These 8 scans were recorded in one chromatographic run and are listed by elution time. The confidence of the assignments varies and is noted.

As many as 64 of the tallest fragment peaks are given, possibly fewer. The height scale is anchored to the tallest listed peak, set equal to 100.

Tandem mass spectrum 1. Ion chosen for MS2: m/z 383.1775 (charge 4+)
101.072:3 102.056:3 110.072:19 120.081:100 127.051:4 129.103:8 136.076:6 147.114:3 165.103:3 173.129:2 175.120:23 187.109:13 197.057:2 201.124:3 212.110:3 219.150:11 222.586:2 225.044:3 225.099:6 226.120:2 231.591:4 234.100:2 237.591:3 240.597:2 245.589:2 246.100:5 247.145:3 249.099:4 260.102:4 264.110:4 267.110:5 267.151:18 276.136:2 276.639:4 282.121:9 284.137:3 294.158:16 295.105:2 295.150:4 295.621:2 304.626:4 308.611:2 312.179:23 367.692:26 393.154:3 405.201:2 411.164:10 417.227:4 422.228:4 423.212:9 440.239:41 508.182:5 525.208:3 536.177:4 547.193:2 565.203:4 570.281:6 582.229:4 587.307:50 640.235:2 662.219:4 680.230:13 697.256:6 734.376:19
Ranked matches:
1. GSHENGDVFFQHR, 0.99
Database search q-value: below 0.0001
Order taken from the database: G1-H3
Peaks accounted for:
101.072 3 immonium Q
102.056 3 immonium E
110.072 19 immonium H
120.081 100 immonium F
127.051 4 b2-H2O
129.103 8 n/a
136.076 6 n/a
147.114 3 n/a
165.103 3 n/a
173.129 2 n/a
175.120 23 y1
187.109 13 n/a
197.057 2 n/a
201.124 3 n/a
212.110 3 y3-NH3^2
219.150 11 int. VF-CO
222.586 2 n/a
225.044 3 n/a
225.099 6 int. SH
226.120 2 n/a
231.591 4 n/a
234.100 2 n/a
237.591 3 n/a
240.597 2 n/a
245.589 2 n/a
246.100 5 n/a
247.145 3 int. VF
249.099 4 int. HE-H2O
260.102 4 n/a
264.110 4 b3-H2O
267.110 5 int. HE
267.151 18 n/a
276.136 2 int. FQ
276.639 4 n/a
282.121 9 b3
284.137 3 n/a
294.158 16 y4^2
295.105 2 n/a
295.150 4 y2-NH3
295.621 2 n/a
304.626 4 n/a
308.611 2 n/a
312.179 23 y2
367.692 26 y5^2
393.154 3 b4-H2O
405.201 2 n/a
411.164 10 b4
417.227 4 y6^2
422.228 4 y3-H2O
423.212 9 y3-NH3
440.239 41 y3
508.182 5 b5-NH3
525.208 3 b5
536.177 4 n/a
547.193 2 n/a
565.203 4 b6-NH3
570.281 6 y4-NH3
582.229 4 b6
587.307 50 y4
640.235 2 n/a
662.219 4 n/a
680.230 13 b7-NH3
697.256 6 b7
734.376 19 y5

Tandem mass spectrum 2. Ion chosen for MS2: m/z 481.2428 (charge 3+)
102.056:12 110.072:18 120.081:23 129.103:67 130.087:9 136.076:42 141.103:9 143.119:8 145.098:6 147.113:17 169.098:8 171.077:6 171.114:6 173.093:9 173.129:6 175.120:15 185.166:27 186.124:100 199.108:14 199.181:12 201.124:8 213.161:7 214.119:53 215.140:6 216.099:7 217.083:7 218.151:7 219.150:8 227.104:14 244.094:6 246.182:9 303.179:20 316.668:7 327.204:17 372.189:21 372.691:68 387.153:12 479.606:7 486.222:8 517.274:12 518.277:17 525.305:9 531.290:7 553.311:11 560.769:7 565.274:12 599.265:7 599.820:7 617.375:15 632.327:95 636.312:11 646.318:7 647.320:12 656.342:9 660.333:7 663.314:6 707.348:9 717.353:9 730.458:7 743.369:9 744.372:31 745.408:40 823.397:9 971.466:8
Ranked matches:
1. NEVKWEMYSKK, 0.90
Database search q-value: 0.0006
Order taken from the database: N1-E2, V3-K4, W5-E6, Y8-K10
Peaks accounted for:
102.056 12 immonium E
110.072 18 n/a
120.081 23 n/a
129.103 67 y1-H2O
130.087 9 y1-NH3
136.076 42 immonium Y
141.103 9 n/a
143.119 8 n/a
145.098 6 n/a
147.113 17 y1
169.098 8 n/a
171.077 6 n/a
171.114 6 n/a
173.093 9 n/a
173.129 6 n/a
175.120 15 n/a
185.166 27 n/a
186.124 100 n/a
199.108 14 n/a
199.181 12 n/a
201.124 8 n/a
213.161 7 n/a
214.119 53 n/a
215.140 6 n/a
216.099 7 a2
217.083 7 n/a
218.151 7 n/a
219.150 8 n/a
227.104 14 n/a
244.094 6 b2
246.182 9 n/a
303.179 20 n/a
316.668 7 n/a
327.204 17 n/a
372.189 21 n/a
372.691 68 n/a
387.153 12 n/a
479.606 7 n/a
486.222 8 n/a
517.274 12 n/a
518.277 17 n/a
525.305 9 y4
531.290 7 n/a
553.311 11 n/a
560.769 7 n/a
565.274 12 n/a
599.265 7 n/a
599.820 7 y9^2
617.375 15 n/a
632.327 95 n/a
636.312 11 n/a
646.318 7 n/a
647.320 12 n/a
656.342 9 y5
660.333 7 n/a
663.314 6 n/a
707.348 9 n/a
717.353 9 n/a
730.458 7 n/a
743.369 9 n/a
744.372 31 n/a
745.408 40 n/a
823.397 9 n/a
971.466 8 y7

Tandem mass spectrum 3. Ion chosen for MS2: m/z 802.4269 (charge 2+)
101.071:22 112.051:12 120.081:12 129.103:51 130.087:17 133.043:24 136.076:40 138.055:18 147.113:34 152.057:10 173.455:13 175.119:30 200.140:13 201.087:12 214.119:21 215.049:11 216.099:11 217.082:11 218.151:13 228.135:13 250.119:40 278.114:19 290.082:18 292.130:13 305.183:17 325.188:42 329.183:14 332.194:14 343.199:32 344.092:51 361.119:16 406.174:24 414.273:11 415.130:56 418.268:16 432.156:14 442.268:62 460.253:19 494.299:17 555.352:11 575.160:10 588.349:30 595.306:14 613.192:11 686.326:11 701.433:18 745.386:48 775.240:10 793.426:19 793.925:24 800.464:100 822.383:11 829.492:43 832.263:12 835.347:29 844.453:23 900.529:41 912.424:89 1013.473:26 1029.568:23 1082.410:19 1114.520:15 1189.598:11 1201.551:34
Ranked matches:
1. RIDEVNKMAELGTK, 0.60
Peaks accounted for:
101.071 22 n/a
112.051 12 n/a
120.081 12 n/a
129.103 51 y1-H2O
130.087 17 y1-NH3
133.043 24 n/a
136.076 40 n/a
138.055 18 n/a
147.113 34 y1
152.057 10 n/a
173.455 13 n/a
175.119 30 n/a
200.140 13 n/a
201.087 12 n/a
214.119 21 n/a
215.049 11 n/a
216.099 11 n/a
217.082 11 n/a
218.151 13 n/a
228.135 13 n/a
250.119 40 n/a
278.114 19 n/a
290.082 18 n/a
292.130 13 n/a
305.183 17 y3
325.188 42 n/a
329.183 14 n/a
332.194 14 n/a
343.199 32 n/a
344.092 51 n/a
361.119 16 n/a
406.174 24 n/a
414.273 11 n/a
415.130 56 n/a
418.268 16 y4
432.156 14 n/a
442.268 62 n/a
460.253 19 n/a
494.299 17 n/a
555.352 11 n/a
575.160 10 n/a
588.349 30 n/a
595.306 14 n/a
613.192 11 n/a
686.326 11 n/a
701.433 18 n/a
745.386 48 n/a
775.240 10 n/a
793.426 19 precursor-H2O^2
793.925 24 precursor-NH3^2
800.464 100 n/a
822.383 11 n/a
829.492 43 n/a
832.263 12 n/a
835.347 29 n/a
844.453 23 n/a
900.529 41 n/a
912.424 89 n/a
1013.473 26 n/a
1029.568 23 n/a
1082.410 19 n/a
1114.520 15 n/a
1189.598 11 n/a
1201.551 34 n/a

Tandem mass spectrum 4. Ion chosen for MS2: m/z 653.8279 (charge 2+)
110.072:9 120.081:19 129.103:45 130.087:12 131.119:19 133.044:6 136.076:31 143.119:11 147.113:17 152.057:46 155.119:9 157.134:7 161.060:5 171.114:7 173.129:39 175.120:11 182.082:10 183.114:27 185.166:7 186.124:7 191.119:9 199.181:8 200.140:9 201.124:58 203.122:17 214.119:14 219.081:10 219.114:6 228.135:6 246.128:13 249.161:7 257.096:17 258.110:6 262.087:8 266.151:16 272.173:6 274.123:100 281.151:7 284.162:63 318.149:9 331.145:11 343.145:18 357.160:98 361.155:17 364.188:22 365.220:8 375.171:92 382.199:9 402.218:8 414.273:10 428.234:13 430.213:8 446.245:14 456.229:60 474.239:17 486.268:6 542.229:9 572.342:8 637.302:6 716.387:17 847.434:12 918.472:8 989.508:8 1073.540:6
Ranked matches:
1. AVM[Oxidation]AAMGSPLTNK, 0.90
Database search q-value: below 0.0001
Order taken from the database: A1-V2, G7-S8, P9-N12
Peaks accounted for:
110.072 9 n/a
120.081 19 n/a
129.103 45 y1-H2O
130.087 12 y1-NH3
131.119 19 n/a
133.044 6 n/a
136.076 31 n/a
143.119 11 a2
147.113 17 y1
152.057 46 n/a
155.119 9 n/a
157.134 7 n/a
161.060 5 n/a
171.114 7 b2
173.129 39 n/a
175.120 11 n/a
182.082 10 n/a
183.114 27 n/a
185.166 7 n/a
186.124 7 n/a
191.119 9 n/a
199.181 8 n/a
200.140 9 n/a
201.124 58 n/a
203.122 17 n/a
214.119 14 n/a
219.081 10 n/a
219.114 6 n/a
228.135 6 n/a
246.128 13 n/a
249.161 7 n/a
257.096 17 n/a
258.110 6 n/a
262.087 8 n/a
266.151 16 n/a
272.173 6 n/a
274.123 100 n/a
281.151 7 n/a
284.162 63 n/a
318.149 9 b3
331.145 11 n/a
343.145 18 n/a
357.160 98 n/a
361.155 17 n/a
364.188 22 n/a
365.220 8 n/a
375.171 92 n/a
382.199 9 n/a
402.218 8 n/a
414.273 10 n/a
428.234 13 n/a
430.213 8 n/a
446.245 14 n/a
456.229 60 n/a
474.239 17 n/a
486.268 6 n/a
542.229 9 n/a
572.342 8 y5
637.302 6 n/a
716.387 17 y7
847.434 12 y8
918.472 8 y9
989.508 8 y10
1073.540 6 n/a

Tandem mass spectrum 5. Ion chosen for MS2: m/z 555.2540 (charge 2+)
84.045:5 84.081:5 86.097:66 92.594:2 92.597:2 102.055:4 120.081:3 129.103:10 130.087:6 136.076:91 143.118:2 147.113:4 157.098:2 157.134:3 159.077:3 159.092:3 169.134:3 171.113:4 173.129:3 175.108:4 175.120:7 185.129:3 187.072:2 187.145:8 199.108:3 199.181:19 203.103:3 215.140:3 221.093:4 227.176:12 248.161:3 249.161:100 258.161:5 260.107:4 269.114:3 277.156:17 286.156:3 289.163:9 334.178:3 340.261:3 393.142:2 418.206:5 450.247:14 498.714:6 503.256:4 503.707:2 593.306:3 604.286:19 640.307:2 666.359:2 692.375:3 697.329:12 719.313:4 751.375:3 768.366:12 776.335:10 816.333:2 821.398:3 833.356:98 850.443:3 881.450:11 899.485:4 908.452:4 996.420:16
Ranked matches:
1. LYGGDWENR, 0.99
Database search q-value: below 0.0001
Order taken from the database: none
Peaks accounted for:
84.045 5 immonium E-H2O
84.081 5 n/a
86.097 66 immonium L/I
92.594 2 n/a
92.597 2 n/a
102.055 4 immonium E
120.081 3 n/a
129.103 10 n/a
130.087 6 n/a
136.076 91 immonium Y
143.118 2 n/a
147.113 4 n/a
157.098 2 n/a
157.134 3 n/a
159.077 3 n/a
159.092 3 immonium W
169.134 3 n/a
171.113 4 n/a
173.129 3 n/a
175.108 4 n/a
175.120 7 y1
185.129 3 n/a
187.072 2 n/a
187.145 8 n/a
199.108 3 n/a
199.181 19 n/a
203.103 3 n/a
215.140 3 n/a
221.093 4 int. YG
227.176 12 n/a
248.161 3 n/a
249.161 100 a2
258.161 5 n/a
260.107 4 n/a
269.114 3 n/a
277.156 17 b2
286.156 3 n/a
289.163 9 y2
334.178 3 b3
340.261 3 n/a
393.142 2 int. YGGD
418.206 5 y3
450.247 14 n/a
498.714 6 y8^2
503.256 4 n/a
503.707 2 n/a
593.306 3 n/a
604.286 19 y4
640.307 2 n/a
666.359 2 n/a
692.375 3 n/a
697.329 12 n/a
719.313 4 y5
751.375 3 n/a
768.366 12 n/a
776.335 10 y6
816.333 2 y7-NH3
821.398 3 n/a
833.356 98 y7
850.443 3 n/a
881.450 11 n/a
899.485 4 n/a
908.452 4 n/a
996.420 16 y8

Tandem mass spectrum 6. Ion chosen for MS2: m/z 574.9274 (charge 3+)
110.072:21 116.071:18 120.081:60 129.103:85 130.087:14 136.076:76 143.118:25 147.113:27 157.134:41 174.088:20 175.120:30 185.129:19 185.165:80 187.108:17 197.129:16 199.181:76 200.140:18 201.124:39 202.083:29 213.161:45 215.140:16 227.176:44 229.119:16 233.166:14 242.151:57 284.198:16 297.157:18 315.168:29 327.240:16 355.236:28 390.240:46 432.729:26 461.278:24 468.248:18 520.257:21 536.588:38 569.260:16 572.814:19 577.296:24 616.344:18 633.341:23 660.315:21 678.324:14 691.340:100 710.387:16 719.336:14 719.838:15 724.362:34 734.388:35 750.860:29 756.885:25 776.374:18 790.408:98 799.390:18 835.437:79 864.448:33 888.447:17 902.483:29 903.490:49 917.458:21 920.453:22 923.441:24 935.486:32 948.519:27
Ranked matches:
1. DC[Carbamidomethyl]KDRWDMAEQLR, 0.90
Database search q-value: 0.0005
Order taken from the database: D4-M8, A9-L12
Peaks accounted for:
110.072 21 n/a
116.071 18 n/a
120.081 60 n/a
129.103 85 n/a
130.087 14 n/a
136.076 76 n/a
143.118 25 n/a
147.113 27 n/a
157.134 41 n/a
174.088 20 n/a
175.120 30 y1
185.129 19 n/a
185.165 80 n/a
187.108 17 n/a
197.129 16 n/a
199.181 76 n/a
200.140 18 n/a
201.124 39 n/a
202.083 29 n/a
213.161 45 n/a
215.140 16 n/a
227.176 44 n/a
229.119 16 n/a
233.166 14 n/a
242.151 57 n/a
284.198 16 n/a
297.157 18 n/a
315.168 29 n/a
327.240 16 n/a
355.236 28 n/a
390.240 46 n/a
432.729 26 n/a
461.278 24 n/a
468.248 18 n/a
520.257 21 n/a
536.588 38 y12^3
569.260 16 precursor-NH3^3
572.814 19 n/a
577.296 24 n/a
616.344 18 y5
633.341 23 n/a
660.315 21 y10^2
678.324 14 n/a
691.340 100 n/a
710.387 16 n/a
719.336 14 n/a
719.838 15 n/a
724.362 34 y11^2
734.388 35 n/a
750.860 29 n/a
756.885 25 n/a
776.374 18 n/a
790.408 98 n/a
799.390 18 n/a
835.437 79 n/a
864.448 33 n/a
888.447 17 n/a
902.483 29 n/a
903.490 49 n/a
917.458 21 n/a
920.453 22 n/a
923.441 24 n/a
935.486 32 n/a
948.519 27 n/a
Probably co-isolated: NSLTTLAMGGGK/2 at m/z 575.30, with y1 (147.113), b2 (202.083), b3 (315.168), y6 (520.257), y7 (633.341), y8 (734.388), y9 (835.437), y10 (948.519)

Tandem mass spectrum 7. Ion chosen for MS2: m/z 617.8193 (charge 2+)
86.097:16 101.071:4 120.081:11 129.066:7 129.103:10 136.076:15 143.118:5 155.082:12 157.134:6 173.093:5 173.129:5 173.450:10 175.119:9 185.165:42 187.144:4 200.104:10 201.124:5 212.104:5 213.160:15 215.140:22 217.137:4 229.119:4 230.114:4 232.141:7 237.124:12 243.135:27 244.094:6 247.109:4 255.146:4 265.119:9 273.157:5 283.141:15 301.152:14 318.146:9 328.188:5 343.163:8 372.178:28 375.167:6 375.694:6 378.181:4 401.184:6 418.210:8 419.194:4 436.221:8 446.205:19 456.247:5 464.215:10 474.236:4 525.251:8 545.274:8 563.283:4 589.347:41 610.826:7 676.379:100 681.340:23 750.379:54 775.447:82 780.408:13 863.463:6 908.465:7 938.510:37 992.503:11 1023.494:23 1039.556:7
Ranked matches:
1. LEELPFTTER, 0.90
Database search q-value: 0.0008
Order taken from the database: L1-E2, P5-E9
Peaks accounted for:
86.097 16 immonium L/I
101.071 4 n/a
120.081 11 immonium F
129.066 7 n/a
129.103 10 n/a
136.076 15 n/a
143.118 5 n/a
155.082 12 n/a
157.134 6 n/a
173.093 5 n/a
173.129 5 n/a
173.450 10 n/a
175.119 9 y1
185.165 42 n/a
187.144 4 n/a
200.104 10 n/a
201.124 5 n/a
212.104 5 n/a
213.160 15 n/a
215.140 22 a2
217.137 4 n/a
229.119 4 n/a
230.114 4 n/a
232.141 7 n/a
237.124 12 n/a
243.135 27 b2
244.094 6 n/a
247.109 4 n/a
255.146 4 n/a
265.119 9 n/a
273.157 5 n/a
283.141 15 n/a
301.152 14 n/a
318.146 9 n/a
328.188 5 n/a
343.163 8 n/a
372.178 28 b3
375.167 6 n/a
375.694 6 y6^2
378.181 4 n/a
401.184 6 n/a
418.210 8 n/a
419.194 4 n/a
436.221 8 n/a
446.205 19 n/a
456.247 5 n/a
464.215 10 n/a
474.236 4 n/a
525.251 8 n/a
545.274 8 n/a
563.283 4 n/a
589.347 41 n/a
610.826 7 n/a
676.379 100 n/a
681.340 23 n/a
750.379 54 y6
775.447 82 n/a
780.408 13 n/a
863.463 6 y7
908.465 7 n/a
938.510 37 n/a
992.503 11 y8
1023.494 23 n/a
1039.556 7 n/a
Probably co-isolated: VLDGAVGVFC[Carbamidomethyl]AK/2 at m/z 618.33, with b2 (213.160), b3 (328.188), y3 (378.181), b5 (456.247), y4 (525.251), y6 (681.340), y7 (780.408), y9 (908.465), y10 (1023.494)

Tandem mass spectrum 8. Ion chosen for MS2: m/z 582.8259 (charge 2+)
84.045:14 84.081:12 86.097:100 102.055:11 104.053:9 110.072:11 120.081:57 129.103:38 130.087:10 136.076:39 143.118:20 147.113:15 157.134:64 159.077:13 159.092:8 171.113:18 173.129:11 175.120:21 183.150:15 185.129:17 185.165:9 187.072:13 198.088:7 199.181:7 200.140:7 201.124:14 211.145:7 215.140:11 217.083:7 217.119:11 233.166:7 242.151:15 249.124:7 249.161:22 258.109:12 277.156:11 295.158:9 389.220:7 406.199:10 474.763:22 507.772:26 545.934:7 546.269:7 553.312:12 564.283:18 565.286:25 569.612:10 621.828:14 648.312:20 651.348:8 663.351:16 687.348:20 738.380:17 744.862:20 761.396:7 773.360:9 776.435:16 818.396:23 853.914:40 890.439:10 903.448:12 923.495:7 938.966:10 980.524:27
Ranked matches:
1. AIGFLVGQTMK, 0.99
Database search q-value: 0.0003
Order taken from the database: A1-I2, G7-M10
Peaks accounted for:
84.045 14 immonium Q-NH3
84.081 12 immonium K-NH3
86.097 100 immonium L/I
102.055 11 n/a
104.053 9 immonium M
110.072 11 n/a
120.081 57 immonium F
129.103 38 y1-H2O
130.087 10 y1-NH3
136.076 39 n/a
143.118 20 n/a
147.113 15 y1
157.134 64 a2
159.077 13 n/a
159.092 8 n/a
171.113 18 n/a
173.129 11 n/a
175.120 21 n/a
183.150 15 n/a
185.129 17 b2
185.165 9 n/a
187.072 13 n/a
198.088 7 n/a
199.181 7 n/a
200.140 7 n/a
201.124 14 n/a
211.145 7 n/a
215.140 11 n/a
217.083 7 n/a
217.119 11 n/a
233.166 7 n/a
242.151 15 b3
249.124 7 n/a
249.161 22 n/a
258.109 12 n/a
277.156 11 n/a
295.158 9 n/a
389.220 7 b4
406.199 10 n/a
474.763 22 n/a
507.772 26 n/a
545.934 7 n/a
546.269 7 y5-H2O
553.312 12 n/a
564.283 18 y5
565.286 25 n/a
569.612 10 n/a
621.828 14 n/a
648.312 20 n/a
651.348 8 n/a
663.351 16 y6
687.348 20 n/a
738.380 17 n/a
744.862 20 n/a
761.396 7 n/a
773.360 9 n/a
776.435 16 y7
818.396 23 n/a
853.914 40 n/a
890.439 10 n/a
903.448 12 n/a
923.495 7 n/a
938.966 10 n/a
980.524 27 y9

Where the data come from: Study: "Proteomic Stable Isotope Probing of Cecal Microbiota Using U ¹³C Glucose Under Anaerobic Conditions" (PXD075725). The sample: organism: mouse cecal microbiota; treatment: 100% U-13C glucose labelling; medium: deoxygenated M9 medium with 0.3 g/L sodium thioglycolate; setting: anaerobic incubation. Peptides were generated by digestion with trypsin. These are HCD spectra acquired on Orbitrap Fusion Lumos.